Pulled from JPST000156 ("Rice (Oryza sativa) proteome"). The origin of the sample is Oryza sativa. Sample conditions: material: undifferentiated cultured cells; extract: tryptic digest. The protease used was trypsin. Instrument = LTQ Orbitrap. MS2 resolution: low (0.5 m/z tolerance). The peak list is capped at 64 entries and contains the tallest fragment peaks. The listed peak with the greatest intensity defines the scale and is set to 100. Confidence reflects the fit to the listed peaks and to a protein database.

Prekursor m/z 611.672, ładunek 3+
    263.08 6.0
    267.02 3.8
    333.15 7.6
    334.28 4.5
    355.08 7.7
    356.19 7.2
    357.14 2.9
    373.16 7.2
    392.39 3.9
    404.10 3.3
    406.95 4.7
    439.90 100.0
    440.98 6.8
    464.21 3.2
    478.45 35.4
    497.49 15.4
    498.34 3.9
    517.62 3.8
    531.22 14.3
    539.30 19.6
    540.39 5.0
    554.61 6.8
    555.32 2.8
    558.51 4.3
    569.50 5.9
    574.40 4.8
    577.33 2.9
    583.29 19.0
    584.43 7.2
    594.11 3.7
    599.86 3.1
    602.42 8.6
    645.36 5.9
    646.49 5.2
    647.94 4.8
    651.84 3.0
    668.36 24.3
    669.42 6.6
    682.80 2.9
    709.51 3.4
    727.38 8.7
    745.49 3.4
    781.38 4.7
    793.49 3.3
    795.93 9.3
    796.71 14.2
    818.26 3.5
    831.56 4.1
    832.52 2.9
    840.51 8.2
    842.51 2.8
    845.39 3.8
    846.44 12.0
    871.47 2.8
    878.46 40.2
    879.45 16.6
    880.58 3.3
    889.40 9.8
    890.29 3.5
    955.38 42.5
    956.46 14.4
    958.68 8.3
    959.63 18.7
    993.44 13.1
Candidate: IKDLLGSLDPLEFSTGK - 99%
PTMs: none; Formula: C83H137N19O27; Calculated monoisotopic mass: 1831.9931 Da; Bond coverage: 7 of 16; From protein: Os06g0703800 protein (Os06g0703800, B9FQS5); Protein's organism: Oryza sativa; Measured neutral mass: 1831.994 Da
Peak identities: 539.30 y5 | 668.36 y6 +E | 781.38 y7 +L | 878.46 y8 +P | 439.90 y8++ | 993.44 y9 +D | 497.49 y9++ | 796.71 y15++ | 727.38 b7 | 840.51 b8 +L | 955.38 b9 +D | 478.45 b9++ | 647.94 b12++ +PLE | 583.29 b5 or b11++ | 540.39 y5 isotope | 669.42 y6 isotope | 879.45 y8 isotope | 956.46 b9 isotope